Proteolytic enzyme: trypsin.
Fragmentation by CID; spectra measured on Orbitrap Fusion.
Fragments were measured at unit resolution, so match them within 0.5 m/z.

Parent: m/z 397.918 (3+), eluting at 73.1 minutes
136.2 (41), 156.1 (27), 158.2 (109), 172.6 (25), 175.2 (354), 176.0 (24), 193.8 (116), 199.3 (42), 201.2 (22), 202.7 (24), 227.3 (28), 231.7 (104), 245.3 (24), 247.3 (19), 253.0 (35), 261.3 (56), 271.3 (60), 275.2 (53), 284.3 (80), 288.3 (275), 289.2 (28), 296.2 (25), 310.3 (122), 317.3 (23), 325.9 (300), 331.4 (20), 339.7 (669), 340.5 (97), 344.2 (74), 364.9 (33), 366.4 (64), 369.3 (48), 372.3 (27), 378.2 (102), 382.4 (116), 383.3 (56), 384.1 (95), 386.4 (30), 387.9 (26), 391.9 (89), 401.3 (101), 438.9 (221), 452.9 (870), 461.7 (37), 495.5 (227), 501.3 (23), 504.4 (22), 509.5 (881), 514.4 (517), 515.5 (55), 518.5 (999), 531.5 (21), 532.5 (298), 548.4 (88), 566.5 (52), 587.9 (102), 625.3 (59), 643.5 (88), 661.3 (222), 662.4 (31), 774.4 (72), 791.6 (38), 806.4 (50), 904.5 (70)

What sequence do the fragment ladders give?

The 3+ precursor at m/z 397.918 corresponds to a neutral mass of 1190.732 Da.

y series read C-terminus first; origin at water plus a proton (19.018):
y1 175.2: +156.2 = R
y2 288.3: +113.1 = L/I
y3 401.3: +113.0 = L/I
y4 514.4: +113.1 = L/I
y5 643.5: +129.1 = E
y6 806.4: +162.9 = Y
From the final y ion to the full peptide (MH+): 385.3 = R with the terminal +229.16

b-ion ladder, read starting at the N-terminus, from a single proton (1.007):
b1 386.4: +385.4 = R with the terminal +229.16
b ion 791.6: +405.2 = a gap (residues unknown)
b ion 904.5: +112.9 = L/I
Beyond the last b ion, up to the whole peptide (MH+, less water): 269.2 = a gap that could be L/I + R

Calculated mass 1190.734 Da; matched peptide (tmt)-RYELLLR. The masses do not tell L from I, so that choice is not read from the ladders.

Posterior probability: 0.99
Labelled peaks:
imm. Y	136.2
y1-NH3	158.2
y1	175.2
b1++	193.8
y3++	201.2
y2-NH3	271.3
y2	288.3
b3++	339.7
b1	386.4
y3	401.3
b5++	452.9
b6++	509.5
y4	514.4
y4 13C	515.5
y5	643.5
b4	791.6
y6	806.4
b5	904.5